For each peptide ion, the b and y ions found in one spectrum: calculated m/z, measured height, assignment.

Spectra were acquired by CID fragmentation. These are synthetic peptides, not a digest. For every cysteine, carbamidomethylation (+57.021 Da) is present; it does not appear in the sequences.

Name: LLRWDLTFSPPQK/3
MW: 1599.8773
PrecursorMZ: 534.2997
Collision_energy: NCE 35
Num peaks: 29
227.175 3 b2
235.142 12 y4++
278.658 6 y5++
342.695 9 b5++
352.192 52 y6++
372.224 6 y3
383.277 3 b3
399.237 21 b6++
402.716 42 y7++
449.761 64 b7++
459.258 5 y8++
469.277 71 y4
516.772 9 y9++
523.295 62 b8++
556.309 100 y5
566.811 36 b9++
569.356 2 b4
609.811 2 y10++
615.338 2 b10++
684.383 17 b5
687.862 15 y11++
703.377 98 y6
727.893 15 b12++
744.404 3 y12++
797.467 38 b6
804.425 30 y7
898.515 33 b7
1045.583 3 b8
1132.615 2 b9

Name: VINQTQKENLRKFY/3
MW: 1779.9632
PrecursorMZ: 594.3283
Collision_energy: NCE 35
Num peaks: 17
213.160 2 b2
329.150 1 y2
420.740 3 y6++
485.261 2 y7++
528.278 2 b9++
549.309 2 y8++
584.820 3 b10++
613.346 3 y4
663.862 11 y10++
684.367 1 b6
726.918 6 b12++
727.891 6 y11++
784.913 100 y12++
800.452 5 b13++
840.473 1 y6
841.455 10 y13++
941.505 2 b8

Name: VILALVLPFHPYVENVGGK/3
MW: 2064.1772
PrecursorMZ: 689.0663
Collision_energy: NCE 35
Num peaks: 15
213.160 5 b2
326.244 6 b3
397.281 16 b4
510.365 19 b5
550.280 2 y10++
609.433 24 b6
623.814 5 y11++
672.341 51 y12++
722.517 26 b7
728.883 69 y13++
778.417 100 y14++
834.959 53 y15++
870.478 45 y16++
927.020 77 y17++
962.494 2 y9

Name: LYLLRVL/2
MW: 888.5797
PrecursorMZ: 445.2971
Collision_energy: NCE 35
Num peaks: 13
231.170 2 y2
277.155 49 b2
307.223 2 y5++
379.750 3 b6++
387.271 9 y3
388.755 4 y6++
390.239 17 b3
500.355 27 y4
503.323 3 b4
613.440 100 y5
659.424 4 b5
758.492 7 b6
776.503 4 y6

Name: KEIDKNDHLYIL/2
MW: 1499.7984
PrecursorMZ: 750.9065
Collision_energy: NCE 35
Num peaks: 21
245.186 4 y2
258.145 1 b2
371.229 3 b3
408.249 2 y3
486.256 8 b4
490.743 2 b8++
521.333 1 y4
547.285 9 b9++
614.351 8 b5
628.817 71 b10++
658.392 9 y5
685.359 100 b11++
686.859 9 y11++
773.419 2 y6
843.421 11 b7
980.480 5 b8
1015.557 5 y8
1093.564 11 b9
1130.584 2 y9
1243.668 3 y10
1256.627 7 b10

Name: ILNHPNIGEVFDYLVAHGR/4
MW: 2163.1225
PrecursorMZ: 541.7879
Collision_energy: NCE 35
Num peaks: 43
185.103 2 y3++
227.175 12 b2
232.140 3 y2
270.156 2 y5++
326.698 3 y6++
345.190 3 b6++
359.854 3 y9+++
369.199 8 y3
392.877 10 y10+++
401.732 5 b7++
408.230 25 y7++
430.243 5 b8++
435.891 2 y11+++
440.236 20 y4
454.898 5 y12+++
465.743 18 y8++
478.277 10 b4
492.593 5 y13+++
494.764 15 b9++
530.607 13 y14+++
562.958 43 y15+++
588.812 30 y10++
608.644 2 y16+++
617.833 2 b11++
645.004 3 b17+++
646.659 100 y17+++
652.389 5 y6
653.333 23 y11++
675.346 13 b12++
681.844 47 y12++
684.353 37 y18+++
689.373 8 b6
738.386 5 y13++
756.878 8 b13++
802.457 5 b7
813.420 2 b14++
815.452 3 y7
843.934 15 y15++
859.478 3 b8
862.954 2 b15++
912.463 2 y16++
988.521 7 b9
1087.589 2 b10